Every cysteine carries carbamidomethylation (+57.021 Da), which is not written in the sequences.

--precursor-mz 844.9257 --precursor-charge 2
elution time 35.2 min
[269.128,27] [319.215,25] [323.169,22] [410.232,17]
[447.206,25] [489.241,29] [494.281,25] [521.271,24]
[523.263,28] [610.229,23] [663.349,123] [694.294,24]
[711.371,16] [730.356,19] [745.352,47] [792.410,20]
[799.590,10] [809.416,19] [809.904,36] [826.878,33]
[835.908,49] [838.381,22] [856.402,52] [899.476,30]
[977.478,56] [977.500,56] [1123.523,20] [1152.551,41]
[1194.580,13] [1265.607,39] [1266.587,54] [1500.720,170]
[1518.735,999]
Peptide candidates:
1. AVPGVNSSWQPDYIR - 0.90
Mods: none; Precursor mass error: +3.0 ppm; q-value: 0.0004; Organism: Chlamydomonas reinhardtii; Residues the ladder does not order: P3-V5, N6-S8, W9-Q10, P11-R15
Explained peaks: 489.241 = y7(2+) | 521.271 = b6-17 | 663.349 = y5 | 809.416 = y14(2+) | 835.908 = p-18(2+) | 977.478 = y7 | 1265.607 = y10 | 1500.720 = y13-18 | 1518.735 = y13

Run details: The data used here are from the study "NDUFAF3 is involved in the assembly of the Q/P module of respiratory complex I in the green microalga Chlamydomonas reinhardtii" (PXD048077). Derived from Chlamydomonas reinhardtii. Conditions of this sample: material: purified mitochondria; extract: immunoprecipitation eluate. enzyme=trypsin. The measurements were made on Q Exactive.